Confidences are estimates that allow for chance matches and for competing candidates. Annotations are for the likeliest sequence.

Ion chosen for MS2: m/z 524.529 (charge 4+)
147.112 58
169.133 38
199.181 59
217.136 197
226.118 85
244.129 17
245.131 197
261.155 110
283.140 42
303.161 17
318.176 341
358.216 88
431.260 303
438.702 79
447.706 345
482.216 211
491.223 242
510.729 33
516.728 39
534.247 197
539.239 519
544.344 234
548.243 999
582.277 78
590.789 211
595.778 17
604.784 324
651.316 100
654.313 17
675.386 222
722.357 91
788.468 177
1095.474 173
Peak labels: 147.112 (y1) | 261.155 (y2) | 318.176 (y3) | 431.260 (y4) | 544.344 (y5) | 675.386 (y6) | 788.468 (y7) | 651.316 (b5) | 722.357 (b6) | 447.706 (b7++) | 491.223 (b8++) | 1095.474 (b9) | 548.243 (b9++) | 604.784 (b10++) | 654.313 (b11++) | 244.129 (y2-NH3) | 438.702 (b7-H2O++) | 482.216 (b8-H2O++) | 539.239 (b9-H2O++) | 595.778 (b10-H2O++) | 217.136 (internal IM-CO) | 245.131 (internal IM) | 358.216 (internal IML)
Call: ELRDHAD(cam)SNIVIMLIGNK
Match probability: 85%
Mods: carbamidomethylation on D7
Calculated mass: 2094.0892 Da
Backbone bonds with an ion: 13 of 17
Precursor neutral mass: 2094.087 Da
Residues whose order the peaks leave open: E1-H5

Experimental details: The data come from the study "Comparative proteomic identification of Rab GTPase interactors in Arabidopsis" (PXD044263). Sample from Arabidopsis thaliana. Experimental condition: strain: Col-0; material: roots; treatment: naphthyl acetic acid; dose: 5 µM; time: 3 days after treatment (17 days growth); medium: 0.3x Murashige and Skoog, 1% sucrose, liquid; extract: anti-GFP co-immunoprecipitation of crosslinked microsomes. Proteolysis was carried out with trypsin. MS used: Q Exactive.